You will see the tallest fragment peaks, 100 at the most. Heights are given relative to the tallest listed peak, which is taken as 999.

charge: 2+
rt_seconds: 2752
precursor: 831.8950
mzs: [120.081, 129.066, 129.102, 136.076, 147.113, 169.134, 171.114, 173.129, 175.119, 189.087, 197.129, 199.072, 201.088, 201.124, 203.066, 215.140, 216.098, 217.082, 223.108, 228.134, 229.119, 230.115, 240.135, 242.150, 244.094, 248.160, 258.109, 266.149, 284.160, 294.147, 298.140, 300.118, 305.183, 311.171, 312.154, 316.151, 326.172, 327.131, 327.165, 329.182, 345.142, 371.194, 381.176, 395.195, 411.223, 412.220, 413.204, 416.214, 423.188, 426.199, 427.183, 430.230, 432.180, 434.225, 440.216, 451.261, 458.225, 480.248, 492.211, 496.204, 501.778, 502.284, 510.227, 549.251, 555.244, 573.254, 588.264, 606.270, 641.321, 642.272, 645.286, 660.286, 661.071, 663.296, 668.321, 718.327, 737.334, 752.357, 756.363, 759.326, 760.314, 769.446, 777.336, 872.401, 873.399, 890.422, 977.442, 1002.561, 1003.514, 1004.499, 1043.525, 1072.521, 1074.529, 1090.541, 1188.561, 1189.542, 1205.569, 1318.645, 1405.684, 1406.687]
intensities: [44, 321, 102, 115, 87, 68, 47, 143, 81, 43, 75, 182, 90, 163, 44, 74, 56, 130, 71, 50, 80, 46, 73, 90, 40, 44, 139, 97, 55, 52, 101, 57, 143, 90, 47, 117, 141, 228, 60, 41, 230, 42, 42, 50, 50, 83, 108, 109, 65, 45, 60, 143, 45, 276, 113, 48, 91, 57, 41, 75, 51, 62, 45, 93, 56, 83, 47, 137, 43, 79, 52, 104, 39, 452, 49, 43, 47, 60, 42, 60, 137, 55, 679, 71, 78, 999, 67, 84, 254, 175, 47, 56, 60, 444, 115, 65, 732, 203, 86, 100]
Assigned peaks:
  147.11 y1
  248.16 y2
  305.18 y3
  434.23 y4
  549.25 y5
  606.27 y6
  663.30 y7
  777.34 y8
  890.42 y9
  1003.51 y10
  1090.54 y11
  1205.57 y12
  1318.65 y13
  1405.68 y14
  129.07 b2
  258.11 b3
  345.14 b4
  458.23 b5
  573.25 b6
  660.29 b7
  129.10 y1-H2O
  416.21 y4-H2O
  588.26 y6-H2O
  645.29 y7-H2O
  759.33 y8-H2O
  760.31 y8-NH3
  873.40 y9-NH3
  1072.52 y11-H2O
  327.13 b4-H2O
  440.22 b5-H2O
  555.24 b6-H2O
  642.27 b7-H2O
  230.12 a3
  430.23 a5
  173.13 internal SL-CO
  189.09 internal ES-CO
  199.07 internal ES-H2O
  201.09 internal AE
  201.12 internal SL
  203.07 internal DS
  217.08 internal ES
  228.13 internal IN
  229.12 internal LD
  298.14 internal SLD-H2O
  316.15 internal SLD
  1406.69 y14+i
Likeliest peptide: GAESLDSIINGGDEGTK, probability 99%
Chemical formula: C67H111N19O30
Calculated monoisotopic mass: 1661.7744 Da
Precursor mass error: +0.6 ppm
Share of listed intensity explained: 70%
Backbone bonds with an ion: 15 of 16
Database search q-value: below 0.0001
Neutral mass: 1661.775 Da
Order not fixed by the main ion series: G1-A2

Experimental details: The sample was digested using trypsin. Fragmentation was carried out by HCD.